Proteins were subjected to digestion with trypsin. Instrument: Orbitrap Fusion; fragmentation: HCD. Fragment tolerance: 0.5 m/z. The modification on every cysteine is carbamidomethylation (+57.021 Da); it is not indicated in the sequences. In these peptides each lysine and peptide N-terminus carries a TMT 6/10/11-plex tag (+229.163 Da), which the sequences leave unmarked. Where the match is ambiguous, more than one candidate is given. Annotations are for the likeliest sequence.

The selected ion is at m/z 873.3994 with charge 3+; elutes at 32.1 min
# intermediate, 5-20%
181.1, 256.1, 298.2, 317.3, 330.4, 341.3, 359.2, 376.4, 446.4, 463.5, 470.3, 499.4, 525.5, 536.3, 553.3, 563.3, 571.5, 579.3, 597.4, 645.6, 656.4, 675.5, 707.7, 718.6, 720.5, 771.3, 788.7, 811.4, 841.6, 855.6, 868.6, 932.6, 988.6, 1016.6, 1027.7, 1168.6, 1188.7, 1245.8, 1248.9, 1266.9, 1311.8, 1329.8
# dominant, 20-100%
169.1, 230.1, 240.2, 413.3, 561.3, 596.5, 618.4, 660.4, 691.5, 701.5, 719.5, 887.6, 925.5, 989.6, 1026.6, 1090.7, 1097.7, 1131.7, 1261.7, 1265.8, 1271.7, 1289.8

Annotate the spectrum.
{"y5+": 563.3, "y6+": 660.4, "y9+": 932.6, "y10+": 989.6, "y11+": 1090.7, "y14+": 1329.8, "b1+": 317.3, "b2+": 446.4, "b3+": 561.3, "b4+": 618.4, "b5+": 719.5, "b7+": 887.6, "b8+": 1016.6, "b9+": 1131.7, "b10+": 1188.7, "b11+": 1289.8, "b11++": 645.6, "y7-NH3+": 771.3, "y14-H2O+": 1311.8, "y14-H2O++": 656.4, "b5-H2O+": 701.5, "b11-H2O+": 1271.7, "a5+": 691.5, "a8+": 988.6, "a11+": 1261.7, "b5+ 13C": 720.5}

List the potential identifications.
SEDGTPAEDGTPAATGGSQPPSM[Oxidation]GR
P(correct): 0.99

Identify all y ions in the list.
y5, y6, y9, y10, y11 and y14.

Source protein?
Myb-binding protein 1A (MYBBP1A, Q9BQG0), residues 1186 to 1210.

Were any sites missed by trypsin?
No missed cleavages.

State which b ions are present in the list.
b1, b2, b3, b4, b5, b7, b8, b9, b10 and b11.